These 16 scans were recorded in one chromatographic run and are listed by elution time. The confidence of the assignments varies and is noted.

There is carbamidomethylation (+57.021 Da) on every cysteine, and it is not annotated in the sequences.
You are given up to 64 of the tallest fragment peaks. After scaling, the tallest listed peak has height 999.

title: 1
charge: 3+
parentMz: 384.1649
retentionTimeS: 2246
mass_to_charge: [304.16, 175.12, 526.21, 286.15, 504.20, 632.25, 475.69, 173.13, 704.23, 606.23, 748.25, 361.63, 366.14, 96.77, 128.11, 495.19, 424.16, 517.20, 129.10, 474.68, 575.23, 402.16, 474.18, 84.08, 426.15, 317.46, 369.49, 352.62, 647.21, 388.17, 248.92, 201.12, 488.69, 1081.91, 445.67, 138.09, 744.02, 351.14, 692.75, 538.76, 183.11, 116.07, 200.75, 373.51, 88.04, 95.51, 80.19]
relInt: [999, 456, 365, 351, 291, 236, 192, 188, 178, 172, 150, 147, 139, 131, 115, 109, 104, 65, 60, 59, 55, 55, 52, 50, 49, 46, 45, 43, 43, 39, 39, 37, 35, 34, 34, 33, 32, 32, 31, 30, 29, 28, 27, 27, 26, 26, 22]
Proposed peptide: VTVEGHADER with a calcium ion in place of two protons (+37.947 Da); the site is not settled
Confidence in the match: 90%
Ion assignments: 175.12 = y1; 304.16 = y2; 361.63 = y6(2+); 426.15 = y7(2+); 475.69 = y8(2+); 317.46 = y8(3+); 526.21 = y9(2+); 351.14 = y9(3+); 201.12 = b2; 424.16 = b8(2+); 488.69 = b9(2+); 286.15 = y2-H2O; 647.21 = y5-H2O; 352.62 = y6-H2O(2+); 517.20 = y9-H2O(2+); 183.11 = b2-H2O; 173.13 = a2

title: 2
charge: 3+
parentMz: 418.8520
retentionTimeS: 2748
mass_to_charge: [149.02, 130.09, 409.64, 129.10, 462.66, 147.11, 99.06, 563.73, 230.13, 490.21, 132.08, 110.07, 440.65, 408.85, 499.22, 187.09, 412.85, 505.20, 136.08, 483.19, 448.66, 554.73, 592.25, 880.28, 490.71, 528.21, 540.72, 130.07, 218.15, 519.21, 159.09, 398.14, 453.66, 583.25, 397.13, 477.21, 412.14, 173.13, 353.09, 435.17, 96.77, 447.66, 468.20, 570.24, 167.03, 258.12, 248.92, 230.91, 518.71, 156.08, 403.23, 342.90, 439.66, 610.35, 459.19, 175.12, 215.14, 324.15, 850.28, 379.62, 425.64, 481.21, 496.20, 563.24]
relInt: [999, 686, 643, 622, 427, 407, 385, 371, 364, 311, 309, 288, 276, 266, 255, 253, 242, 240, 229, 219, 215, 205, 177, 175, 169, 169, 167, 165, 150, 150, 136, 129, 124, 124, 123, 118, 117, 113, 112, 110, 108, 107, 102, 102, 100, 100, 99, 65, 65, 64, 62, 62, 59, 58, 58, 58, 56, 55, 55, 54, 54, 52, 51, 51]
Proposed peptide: AWHSSSETIAK and a calcium ion in place of two protons (+37.947 Da), position not fixed by the fragments
Confidence in the match: 90%
Ion assignments: 147.11 = y1; 218.15 = y2; 499.22 = y9(2+); 592.25 = y10(2+); 258.12 = b2; 412.14 = b7(2+); 462.66 = b8(2+); 519.21 = b9(2+); 554.73 = b10(2+); 129.10 = y1-H2O; 130.09 = y1-NH3; 490.21 = y9-H2O(2+); 490.71 = y9-NH3(2+); 583.25 = y10-H2O(2+); 453.66 = b8-H2O(2+); 230.13 = a2; 412.85 = prec-H2O(3+); 110.07 = immonium H; 159.09 = immonium W

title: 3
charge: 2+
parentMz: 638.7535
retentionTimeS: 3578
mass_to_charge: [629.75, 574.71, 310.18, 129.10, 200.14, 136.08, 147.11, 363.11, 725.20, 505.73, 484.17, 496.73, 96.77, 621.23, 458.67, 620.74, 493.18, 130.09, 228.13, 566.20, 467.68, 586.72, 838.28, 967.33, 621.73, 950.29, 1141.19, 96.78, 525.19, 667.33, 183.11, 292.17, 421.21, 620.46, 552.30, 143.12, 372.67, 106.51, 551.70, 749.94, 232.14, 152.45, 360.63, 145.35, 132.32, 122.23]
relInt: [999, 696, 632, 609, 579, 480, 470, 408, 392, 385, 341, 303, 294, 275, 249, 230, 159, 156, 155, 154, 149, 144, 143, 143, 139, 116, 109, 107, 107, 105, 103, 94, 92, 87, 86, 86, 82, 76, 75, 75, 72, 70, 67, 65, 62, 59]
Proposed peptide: NLDNDDIEYK + a calcium ion in place of two protons (+37.947 Da) (site open)
Confidence in the match: 90%
Ion assignments: 147.11 = y1; 310.18 = y2; 552.30 = y4; 667.33 = y5; 525.19 = y8(2+); 228.13 = b2; 725.20 = b6; 838.28 = b7; 967.33 = b8; 129.10 = y1-H2O; 130.09 = y1-NH3; 292.17 = y2-H2O; 421.21 = y3-H2O; 200.14 = a2; 629.75 = prec-H2O(2+); 136.08 = immonium Y

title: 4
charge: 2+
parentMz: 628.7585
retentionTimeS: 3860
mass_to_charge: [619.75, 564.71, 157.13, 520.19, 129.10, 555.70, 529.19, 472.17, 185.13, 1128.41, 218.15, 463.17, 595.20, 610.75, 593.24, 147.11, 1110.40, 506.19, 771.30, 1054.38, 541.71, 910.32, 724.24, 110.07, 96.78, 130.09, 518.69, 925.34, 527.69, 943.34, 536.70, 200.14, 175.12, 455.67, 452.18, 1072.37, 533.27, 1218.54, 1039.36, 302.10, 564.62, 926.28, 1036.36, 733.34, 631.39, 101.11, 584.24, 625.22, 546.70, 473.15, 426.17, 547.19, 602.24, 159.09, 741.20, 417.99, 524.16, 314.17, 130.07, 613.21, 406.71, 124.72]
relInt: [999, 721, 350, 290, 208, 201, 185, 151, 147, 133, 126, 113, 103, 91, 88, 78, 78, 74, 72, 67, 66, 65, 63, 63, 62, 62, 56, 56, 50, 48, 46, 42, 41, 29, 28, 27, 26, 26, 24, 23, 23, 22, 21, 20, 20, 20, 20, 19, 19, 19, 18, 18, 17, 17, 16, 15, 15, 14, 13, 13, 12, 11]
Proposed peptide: ALEGDAEWEAK plus a calcium ion in place of two protons (+37.947 Da), site not determined
Confidence in the match: 90%
Ion assignments: 147.11 = y1; 218.15 = y2; 533.27 = y4; 733.34 = y6; 943.34 = y8; 472.17 = y8(2+); 1072.37 = y9; 536.70 = y9(2+); 593.24 = y10(2+); 185.13 = b2; 314.17 = b3; 524.16 = b5; 595.20 = b6; 724.24 = b7; 910.32 = b8; 1039.36 = b9; 1110.40 = b10; 129.10 = y1-H2O; 130.09 = y1-NH3; 200.14 = y2-H2O; 925.34 = y8-H2O; 463.17 = y8-H2O(2+); 1054.38 = y9-H2O; 527.69 = y9-H2O(2+); 584.24 = y10-H2O(2+); 157.13 = a2; 619.75 = prec-H2O(2+); 101.11 = immonium K; 159.09 = immonium W

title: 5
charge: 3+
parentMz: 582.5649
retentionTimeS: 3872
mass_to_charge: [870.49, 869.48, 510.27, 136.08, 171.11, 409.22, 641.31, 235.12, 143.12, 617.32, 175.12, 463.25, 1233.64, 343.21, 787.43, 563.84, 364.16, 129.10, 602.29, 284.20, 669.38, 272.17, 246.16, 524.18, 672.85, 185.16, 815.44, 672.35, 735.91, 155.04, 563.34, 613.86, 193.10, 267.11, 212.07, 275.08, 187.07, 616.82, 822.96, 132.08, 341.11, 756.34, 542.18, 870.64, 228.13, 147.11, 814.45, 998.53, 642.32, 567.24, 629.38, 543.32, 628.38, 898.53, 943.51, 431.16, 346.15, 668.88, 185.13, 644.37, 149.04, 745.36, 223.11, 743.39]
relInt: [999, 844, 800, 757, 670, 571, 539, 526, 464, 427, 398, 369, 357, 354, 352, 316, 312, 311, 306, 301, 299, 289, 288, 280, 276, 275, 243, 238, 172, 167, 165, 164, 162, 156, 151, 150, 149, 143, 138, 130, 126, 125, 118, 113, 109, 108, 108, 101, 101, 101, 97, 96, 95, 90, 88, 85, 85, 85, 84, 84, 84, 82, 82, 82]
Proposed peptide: GN(-17.03)GENSYGGNGDMTYAR
Confidence in the match: 70%
Ion assignments: 175.12 = y1; 246.16 = y2; 409.22 = y3; 510.27 = y4; 641.31 = y5; 155.04 = b2; 212.07 = b3; 341.11 = b4; 542.18 = b6; 524.18 = b6-H2O; 136.08 = immonium Y

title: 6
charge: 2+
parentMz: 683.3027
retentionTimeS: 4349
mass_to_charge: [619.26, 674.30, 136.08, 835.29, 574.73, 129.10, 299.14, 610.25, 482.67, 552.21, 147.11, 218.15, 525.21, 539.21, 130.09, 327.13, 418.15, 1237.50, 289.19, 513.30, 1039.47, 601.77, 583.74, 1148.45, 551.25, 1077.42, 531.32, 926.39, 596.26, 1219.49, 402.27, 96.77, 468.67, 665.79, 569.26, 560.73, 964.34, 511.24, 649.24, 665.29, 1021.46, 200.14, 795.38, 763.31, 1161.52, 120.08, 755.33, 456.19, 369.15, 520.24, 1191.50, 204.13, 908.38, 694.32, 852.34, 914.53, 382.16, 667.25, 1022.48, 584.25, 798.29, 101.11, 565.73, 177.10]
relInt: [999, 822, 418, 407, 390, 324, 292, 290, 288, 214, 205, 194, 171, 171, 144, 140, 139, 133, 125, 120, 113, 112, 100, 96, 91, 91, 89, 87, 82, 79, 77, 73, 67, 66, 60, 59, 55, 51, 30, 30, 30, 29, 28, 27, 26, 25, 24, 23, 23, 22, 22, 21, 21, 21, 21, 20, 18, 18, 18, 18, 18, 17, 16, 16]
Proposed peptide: YYLGNADEIAAK with a calcium ion in place of two protons (+37.947 Da); the site is not settled
Confidence in the match: 90%
Ion assignments: 147.11 = y1; 218.15 = y2; 289.19 = y3; 402.27 = y4; 531.32 = y5; 755.33 = y7; 926.39 = y9; 1039.47 = y10; 520.24 = y10(2+); 601.77 = y11(2+); 327.13 = b2; 835.29 = b7; 964.34 = b8; 1077.42 = b9; 1148.45 = b10; 1219.49 = b11; 129.10 = y1-H2O; 130.09 = y1-NH3; 200.14 = y2-H2O; 513.30 = y5-H2O; 667.25 = y6-NH3; 852.34 = y8-NH3; 908.38 = y9-H2O; 1021.46 = y10-H2O; 511.24 = y10-H2O(2+); 665.29 = b6-NH3; 299.14 = a2; 1191.50 = a11; 674.30 = prec-H2O(2+); 101.11 = immonium K; 136.08 = immonium Y

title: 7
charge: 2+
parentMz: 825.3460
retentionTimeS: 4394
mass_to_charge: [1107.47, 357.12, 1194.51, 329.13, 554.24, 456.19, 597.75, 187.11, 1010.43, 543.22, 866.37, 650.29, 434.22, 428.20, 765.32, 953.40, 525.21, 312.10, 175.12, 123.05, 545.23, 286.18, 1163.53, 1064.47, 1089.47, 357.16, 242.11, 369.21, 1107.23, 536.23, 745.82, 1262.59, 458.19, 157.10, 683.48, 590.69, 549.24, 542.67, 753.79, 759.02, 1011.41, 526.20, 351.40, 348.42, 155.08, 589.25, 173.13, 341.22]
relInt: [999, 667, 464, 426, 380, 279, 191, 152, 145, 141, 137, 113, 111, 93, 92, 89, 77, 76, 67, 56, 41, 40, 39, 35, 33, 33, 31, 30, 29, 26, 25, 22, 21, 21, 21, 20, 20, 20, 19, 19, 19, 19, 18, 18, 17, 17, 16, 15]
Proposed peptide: CN(-17.03)VVSPGSTDTDMQR
Confidence in the match: 75%
Ion assignments: 175.12 = y1; 434.22 = y3; 549.24 = y4; 650.29 = y5; 765.32 = y6; 866.37 = y7; 953.40 = y8; 1010.43 = y9; 1107.47 = y10; 554.24 = y10(2+); 1194.51 = y11; 597.75 = y11(2+); 357.12 = b3; 456.19 = b4; 543.22 = b5; 1089.47 = y10-H2O; 545.23 = y10-H2O(2+); 589.25 = y11-NH3(2+); 525.21 = b5-H2O; 526.20 = b5-NH3; 329.13 = a3; 428.20 = a4; 155.08 = internal PG; 187.11 = internal VS; 242.11 = internal SPG; 286.18 = internal VVS; 458.19 = internal PGSTD

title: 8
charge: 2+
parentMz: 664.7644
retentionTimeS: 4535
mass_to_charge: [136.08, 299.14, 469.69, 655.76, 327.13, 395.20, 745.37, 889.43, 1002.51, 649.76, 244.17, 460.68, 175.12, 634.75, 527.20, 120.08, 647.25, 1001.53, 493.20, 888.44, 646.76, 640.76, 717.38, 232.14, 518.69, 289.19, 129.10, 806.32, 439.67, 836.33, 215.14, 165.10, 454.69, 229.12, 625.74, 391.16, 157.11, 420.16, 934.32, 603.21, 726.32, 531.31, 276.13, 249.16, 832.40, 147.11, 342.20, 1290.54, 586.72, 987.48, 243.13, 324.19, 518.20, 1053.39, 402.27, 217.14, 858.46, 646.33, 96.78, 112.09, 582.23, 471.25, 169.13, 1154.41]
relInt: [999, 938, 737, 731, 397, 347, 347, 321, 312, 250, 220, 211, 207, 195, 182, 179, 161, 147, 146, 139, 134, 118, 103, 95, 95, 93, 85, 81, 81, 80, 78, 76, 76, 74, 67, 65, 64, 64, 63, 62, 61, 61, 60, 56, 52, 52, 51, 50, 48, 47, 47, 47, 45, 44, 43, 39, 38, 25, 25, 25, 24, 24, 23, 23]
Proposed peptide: FQDVGSFDYGR with a calcium ion in place of two protons (+37.947 Da) (unlocalised)
Confidence in the match: 90%
Ion assignments: 175.12 = y1; 232.14 = y2; 395.20 = y3; 420.16 = y7(2+); 469.69 = y8(2+); 1053.39 = y9; 527.20 = y9(2+); 276.13 = b2; 391.16 = b3; 934.32 = b8; 1154.41 = b10; 157.11 = y1-H2O; 460.68 = y8-H2O(2+); 518.20 = y9-H2O(2+); 518.69 = y9-NH3(2+); 582.23 = y10-H2O(2+); 655.76 = prec-H2O(2+); 112.09 = immonium R-NH3; 120.08 = immonium F; 136.08 = immonium Y

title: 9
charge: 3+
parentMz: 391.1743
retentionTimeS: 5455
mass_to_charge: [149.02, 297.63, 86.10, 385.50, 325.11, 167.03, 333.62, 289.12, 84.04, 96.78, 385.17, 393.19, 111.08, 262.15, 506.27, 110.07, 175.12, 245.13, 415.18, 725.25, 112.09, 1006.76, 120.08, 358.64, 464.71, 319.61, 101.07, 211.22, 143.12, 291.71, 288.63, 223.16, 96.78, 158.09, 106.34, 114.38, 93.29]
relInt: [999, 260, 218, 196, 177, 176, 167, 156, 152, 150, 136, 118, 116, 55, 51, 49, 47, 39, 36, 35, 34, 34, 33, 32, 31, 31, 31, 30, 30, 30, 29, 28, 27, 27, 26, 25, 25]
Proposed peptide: QDVLGDLMSR with a calcium ion in place of two protons (+37.947 Da); the site is not settled
Confidence in the match: 75%
Ion assignments: 175.12 = y1; 262.15 = y2; 393.19 = y3; 506.27 = y4; 358.64 = y6(2+); 415.18 = y7(2+); 464.71 = y8(2+); 158.09 = y1-NH3; 245.13 = y2-NH3; 101.07 = a1; 385.17 = prec-H2O(3+); 385.50 = prec-NH3(3+); 84.04 = immonium Q-NH3; 86.10 = immonium L/I; 112.09 = immonium R-NH3

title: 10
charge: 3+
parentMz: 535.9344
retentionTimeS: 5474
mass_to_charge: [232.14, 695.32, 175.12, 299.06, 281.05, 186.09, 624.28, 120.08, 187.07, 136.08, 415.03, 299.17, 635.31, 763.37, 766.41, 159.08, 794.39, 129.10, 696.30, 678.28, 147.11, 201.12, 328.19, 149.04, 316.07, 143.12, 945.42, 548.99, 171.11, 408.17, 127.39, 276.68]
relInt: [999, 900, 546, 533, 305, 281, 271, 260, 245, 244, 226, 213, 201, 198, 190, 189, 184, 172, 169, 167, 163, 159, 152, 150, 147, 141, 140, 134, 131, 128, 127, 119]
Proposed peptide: DALGQVDIVANYN(+0.98)GR
Confidence in the match: 85%
Mods: deamidation on N13
Precursor error: +1.2 ppm
Explained intensity: 57%
Ion assignments: 175.12 = y1; 232.14 = y2; 624.28 = y5; 695.32 = y6; 794.39 = y7; 187.07 = b2; 678.28 = y6-NH3; 159.08 = a2; 143.12 = internal LG-CO; 171.11 = internal LG; 186.09 = internal GQ; 299.17 = internal LGQ; 328.19 = internal VDI; 136.08 = immonium Y

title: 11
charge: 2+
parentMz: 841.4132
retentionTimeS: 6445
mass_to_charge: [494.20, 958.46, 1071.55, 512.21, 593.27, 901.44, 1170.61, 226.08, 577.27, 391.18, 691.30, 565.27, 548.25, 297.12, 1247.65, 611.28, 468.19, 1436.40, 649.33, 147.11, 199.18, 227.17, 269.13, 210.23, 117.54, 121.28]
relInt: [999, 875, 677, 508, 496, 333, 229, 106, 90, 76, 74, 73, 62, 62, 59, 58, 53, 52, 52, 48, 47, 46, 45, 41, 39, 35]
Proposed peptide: AN(-17.03)GANTVIGPLNWDEK
Confidence in the match: 70%
Ion assignments: 147.11 = y1; 391.18 = y3; 577.27 = y4; 691.30 = y5; 901.44 = y7; 958.46 = y8; 1071.55 = y9; 1170.61 = y10; 226.08 = b3; 297.12 = b4; 512.21 = b6; 611.28 = b7; 494.20 = b6-H2O; 593.27 = b7-H2O; 269.13 = a4

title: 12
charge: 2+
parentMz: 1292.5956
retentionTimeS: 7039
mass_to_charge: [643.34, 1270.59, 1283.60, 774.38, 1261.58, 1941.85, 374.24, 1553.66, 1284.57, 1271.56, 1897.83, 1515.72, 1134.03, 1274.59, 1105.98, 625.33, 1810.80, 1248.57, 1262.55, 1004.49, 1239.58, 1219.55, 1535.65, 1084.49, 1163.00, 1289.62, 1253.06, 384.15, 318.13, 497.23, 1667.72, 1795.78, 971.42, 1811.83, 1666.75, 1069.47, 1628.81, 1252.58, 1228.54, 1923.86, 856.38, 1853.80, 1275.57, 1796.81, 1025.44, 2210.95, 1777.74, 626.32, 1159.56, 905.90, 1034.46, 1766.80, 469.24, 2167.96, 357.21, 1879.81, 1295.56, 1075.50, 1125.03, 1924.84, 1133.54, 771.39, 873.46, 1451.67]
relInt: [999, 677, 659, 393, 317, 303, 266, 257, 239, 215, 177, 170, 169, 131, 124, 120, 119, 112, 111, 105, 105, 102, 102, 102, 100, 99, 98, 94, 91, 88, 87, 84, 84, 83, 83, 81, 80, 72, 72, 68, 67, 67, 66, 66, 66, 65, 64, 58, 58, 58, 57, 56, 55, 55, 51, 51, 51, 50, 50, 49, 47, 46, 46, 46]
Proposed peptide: TTDVTGTIELPEGVEMVMPGDNIK plus a calcium ion in place of two protons (+37.947 Da), site not determined
Confidence in the match: 90%
Ion assignments: 374.24 = y3; 643.34 = y6; 774.38 = y7; 873.46 = y8; 1004.49 = y9; 1133.54 = y10; 1289.62 = y12; 1515.72 = y14; 1628.81 = y15; 1795.78 = y16; 1084.49 = y20(2+); 1134.03 = y21(2+); 318.13 = b3; 1069.47 = b10; 1295.56 = b12; 1451.67 = b14; 1810.80 = b17; 1941.85 = b18; 2210.95 = b21; 357.21 = y3-NH3; 625.33 = y6-H2O; 626.32 = y6-NH3; 1075.50 = y20-H2O(2+); 1125.03 = y21-H2O(2+); 771.39 = b8-H2O; 1283.60 = prec-H2O(2+); 384.15 = internal PGDN; 497.23 = internal PGDNI

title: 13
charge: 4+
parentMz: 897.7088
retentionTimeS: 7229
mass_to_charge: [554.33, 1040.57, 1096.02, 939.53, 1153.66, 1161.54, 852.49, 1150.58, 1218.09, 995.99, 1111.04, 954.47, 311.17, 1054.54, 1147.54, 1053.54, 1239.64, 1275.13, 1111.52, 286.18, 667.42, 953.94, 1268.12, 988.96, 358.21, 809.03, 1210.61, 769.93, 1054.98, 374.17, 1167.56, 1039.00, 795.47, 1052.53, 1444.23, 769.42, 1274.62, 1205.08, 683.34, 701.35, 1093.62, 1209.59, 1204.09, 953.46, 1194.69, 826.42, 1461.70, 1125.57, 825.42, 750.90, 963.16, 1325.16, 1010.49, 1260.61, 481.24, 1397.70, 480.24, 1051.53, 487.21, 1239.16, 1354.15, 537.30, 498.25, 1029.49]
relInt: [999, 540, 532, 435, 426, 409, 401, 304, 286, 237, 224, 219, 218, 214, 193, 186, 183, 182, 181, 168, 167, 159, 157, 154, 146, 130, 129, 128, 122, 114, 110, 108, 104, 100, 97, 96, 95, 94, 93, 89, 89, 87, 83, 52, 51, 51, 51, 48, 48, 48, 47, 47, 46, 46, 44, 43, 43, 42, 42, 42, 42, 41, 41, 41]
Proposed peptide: TIATENAPAAIGPYVQGVDLGNMIITSGQIPVNPK plus a calcium ion in place of two protons (+37.947 Da), site not determined
Confidence in the match: 40%
Ion assignments: 358.21 = y3; 554.33 = y5; 667.42 = y6; 795.47 = y7; 852.49 = y8; 939.53 = y9; 1040.57 = y10; 1153.66 = y11; 995.99 = y19(2+); 1239.64 = y23(2+); 1268.12 = y24(2+); 1444.23 = y28(2+); 286.18 = b3; 701.35 = b7; 1053.54 = b11; 537.30 = y5-NH3; 1051.53 = y20-NH3(2+); 498.25 = b5-H2O; 683.34 = b7-H2O; 311.17 = internal PVN

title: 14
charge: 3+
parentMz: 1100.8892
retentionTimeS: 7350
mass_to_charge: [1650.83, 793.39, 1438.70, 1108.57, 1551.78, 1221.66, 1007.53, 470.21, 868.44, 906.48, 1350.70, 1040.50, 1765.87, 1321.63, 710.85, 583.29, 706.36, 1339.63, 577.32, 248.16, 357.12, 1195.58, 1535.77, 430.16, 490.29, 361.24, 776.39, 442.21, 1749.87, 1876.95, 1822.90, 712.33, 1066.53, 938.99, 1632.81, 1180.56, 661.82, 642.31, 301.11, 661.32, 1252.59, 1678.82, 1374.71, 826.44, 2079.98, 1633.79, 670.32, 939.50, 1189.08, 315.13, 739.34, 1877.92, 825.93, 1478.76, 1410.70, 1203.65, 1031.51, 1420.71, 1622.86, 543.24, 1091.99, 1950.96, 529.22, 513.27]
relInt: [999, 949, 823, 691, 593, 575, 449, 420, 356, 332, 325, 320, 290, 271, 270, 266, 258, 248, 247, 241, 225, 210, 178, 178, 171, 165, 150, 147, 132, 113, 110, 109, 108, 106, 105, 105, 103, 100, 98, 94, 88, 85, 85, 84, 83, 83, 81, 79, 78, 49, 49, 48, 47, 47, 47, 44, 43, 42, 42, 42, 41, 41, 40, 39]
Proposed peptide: CVN(-17.03)LLERPTEGSVLVDGQELTTLSESELTK
Confidence in the match: 75%
Ion assignments: 248.16 = y2; 361.24 = y3; 490.29 = y4; 577.32 = y5; 706.36 = y6; 793.39 = y7; 906.48 = y8; 1007.53 = y9; 1108.57 = y10; 1221.66 = y11; 1350.70 = y12; 1478.76 = y13; 1535.77 = y14; 1749.87 = y16; 357.12 = b3; 470.21 = b4; 583.29 = b5; 712.33 = b6; 868.44 = b7; 1066.53 = b9; 1195.58 = b10; 1252.59 = b11; 1339.63 = b12; 670.32 = b12(2+); 1438.70 = b13; 1551.78 = b14; 776.39 = b14(2+); 1650.83 = b15; 825.93 = b15(2+); 1765.87 = b16; 1822.90 = b17; 1950.96 = b18; 2079.98 = b19; 1040.50 = b19(2+); 1203.65 = y11-H2O; 1633.79 = y15-NH3; 1321.63 = b12-H2O; 661.32 = b12-H2O(2+); 710.85 = b13-H2O(2+); 1189.08 = b22-H2O(2+); 442.21 = a4; 1410.70 = a13; 1622.86 = a15; 301.11 = internal DGQ; 315.13 = internal GQE; 430.16 = internal DGQE; 661.82 = b12-H2O(2+) isotope

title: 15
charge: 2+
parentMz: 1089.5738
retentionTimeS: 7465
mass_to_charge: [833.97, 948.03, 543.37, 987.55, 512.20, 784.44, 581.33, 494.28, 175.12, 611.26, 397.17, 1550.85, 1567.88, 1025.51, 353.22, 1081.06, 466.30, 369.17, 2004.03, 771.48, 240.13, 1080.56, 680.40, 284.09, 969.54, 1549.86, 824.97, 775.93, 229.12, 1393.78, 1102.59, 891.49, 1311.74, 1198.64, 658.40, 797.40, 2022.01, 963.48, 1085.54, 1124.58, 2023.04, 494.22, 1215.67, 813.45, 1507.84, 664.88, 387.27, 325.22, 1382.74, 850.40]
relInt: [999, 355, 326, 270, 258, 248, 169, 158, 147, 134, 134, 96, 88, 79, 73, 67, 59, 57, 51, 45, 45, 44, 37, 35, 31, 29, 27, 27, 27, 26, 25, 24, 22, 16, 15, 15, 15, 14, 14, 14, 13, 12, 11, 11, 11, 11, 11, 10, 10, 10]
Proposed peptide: AN(-17.03)DIDVPAALIDSEIDVLRR
Confidence in the match: 70%
Ion assignments: 175.12 = y1; 543.37 = y4; 658.40 = y5; 771.48 = y6; 987.55 = y8; 1102.59 = y9; 1215.67 = y10; 664.88 = y11(2+); 1567.88 = y14; 784.44 = y14(2+); 833.97 = y15(2+); 891.49 = y16(2+); 948.03 = y17(2+); 284.09 = b3; 397.17 = b4; 512.20 = b5; 611.26 = b6; 963.48 = b10; 2004.03 = b19; 969.54 = y8-H2O; 1198.64 = y10-NH3; 1549.86 = y14-H2O; 1550.85 = y14-NH3; 775.93 = y14-NH3(2+); 824.97 = y15-H2O(2+); 369.17 = a4; 1080.56 = prec-H2O(2+); 1081.06 = prec-NH3(2+); 229.12 = internal DI; 240.13 = internal PAA; 353.22 = internal PAAL; 466.30 = internal PAALI; 581.33 = internal PAALID

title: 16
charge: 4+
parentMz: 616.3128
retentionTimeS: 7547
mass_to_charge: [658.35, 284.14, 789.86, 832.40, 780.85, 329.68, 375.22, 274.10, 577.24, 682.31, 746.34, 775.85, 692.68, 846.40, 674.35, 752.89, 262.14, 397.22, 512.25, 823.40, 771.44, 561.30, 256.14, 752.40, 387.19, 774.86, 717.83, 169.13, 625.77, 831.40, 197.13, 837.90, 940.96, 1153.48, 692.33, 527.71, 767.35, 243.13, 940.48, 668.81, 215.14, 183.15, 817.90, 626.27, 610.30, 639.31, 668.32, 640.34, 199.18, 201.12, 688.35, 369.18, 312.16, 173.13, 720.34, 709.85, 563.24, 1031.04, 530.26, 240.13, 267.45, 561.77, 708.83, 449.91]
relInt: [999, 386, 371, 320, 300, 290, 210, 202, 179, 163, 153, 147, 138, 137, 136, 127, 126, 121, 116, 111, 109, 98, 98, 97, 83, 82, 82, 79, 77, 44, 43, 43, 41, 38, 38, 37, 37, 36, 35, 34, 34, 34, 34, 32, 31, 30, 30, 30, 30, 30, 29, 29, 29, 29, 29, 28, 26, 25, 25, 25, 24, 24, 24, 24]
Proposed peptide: SGELPVDNFGVPLAGSLIPWIDK plus a calcium ion in place of two protons (+37.947 Da), site not determined
Confidence in the match: 40%
Ion assignments: 262.14 = y2; 375.22 = y3; 561.30 = y4; 658.35 = y5; 329.68 = y5(2+); 771.44 = y6; 940.48 = y17(2+); 274.10 = b3; 387.19 = b4; 1153.48 = b11; 640.34 = y5-H2O; 369.18 = b4-H2O; 397.22 = internal IPW; 512.25 = internal PWID

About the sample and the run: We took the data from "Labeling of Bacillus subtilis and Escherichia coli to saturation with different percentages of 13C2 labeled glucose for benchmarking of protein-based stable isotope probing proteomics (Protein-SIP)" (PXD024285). The study covers Escherichia coli and Bacillus subtilis subsp. subtilis 6051-HGW. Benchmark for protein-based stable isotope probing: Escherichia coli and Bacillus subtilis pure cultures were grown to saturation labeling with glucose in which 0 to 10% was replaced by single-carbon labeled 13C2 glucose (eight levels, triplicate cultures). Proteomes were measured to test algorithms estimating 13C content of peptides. Recorded for this sample: strain: K12; material: cells; medium: M9 minimal medium with glucose; treatment: glucose-2-13C labeling; dose: 0% 13C2 glucose (natural abundance). Digest: trypsin. These are HCD spectra acquired on Q Exactive Plus.